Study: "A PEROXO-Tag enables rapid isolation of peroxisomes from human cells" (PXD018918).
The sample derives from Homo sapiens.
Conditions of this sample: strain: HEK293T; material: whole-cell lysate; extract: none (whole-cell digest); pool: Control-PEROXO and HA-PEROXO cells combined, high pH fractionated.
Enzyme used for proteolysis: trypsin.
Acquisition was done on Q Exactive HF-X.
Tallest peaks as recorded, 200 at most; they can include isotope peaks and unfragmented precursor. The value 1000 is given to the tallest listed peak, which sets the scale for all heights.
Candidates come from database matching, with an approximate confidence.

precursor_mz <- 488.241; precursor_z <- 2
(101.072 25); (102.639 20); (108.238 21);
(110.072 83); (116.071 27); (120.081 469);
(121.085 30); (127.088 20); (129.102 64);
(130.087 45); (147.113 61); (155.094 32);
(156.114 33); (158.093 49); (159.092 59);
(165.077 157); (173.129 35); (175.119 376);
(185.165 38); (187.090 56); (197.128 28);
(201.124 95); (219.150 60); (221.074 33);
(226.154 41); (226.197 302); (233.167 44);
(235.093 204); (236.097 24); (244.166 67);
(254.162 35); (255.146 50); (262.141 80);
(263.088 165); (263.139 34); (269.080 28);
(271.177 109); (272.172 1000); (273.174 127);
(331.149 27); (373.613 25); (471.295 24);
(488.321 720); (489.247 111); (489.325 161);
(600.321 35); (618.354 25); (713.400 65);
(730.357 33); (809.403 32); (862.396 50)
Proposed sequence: IC[Methylthio]LVNDPR, probability 98%
Mods: methylthio (MMTS) blocking on C2; Cleavages seen: 5 of 7; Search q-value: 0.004; Organism: Homo sapiens; Residues whose order the peaks leave open: V4-D6
Fragment matches: 272.172 [y2], 175.119 [y1], 235.093 [a2], 263.088 [b2], 273.174 [y2 iso1], 713.400 [y6], 862.396 [y7], 255.146 [y2-NH3], 158.093 [y1-NH3], 600.321 [y5], 254.162 [y2-H2O], 236.097 [a2 iso1]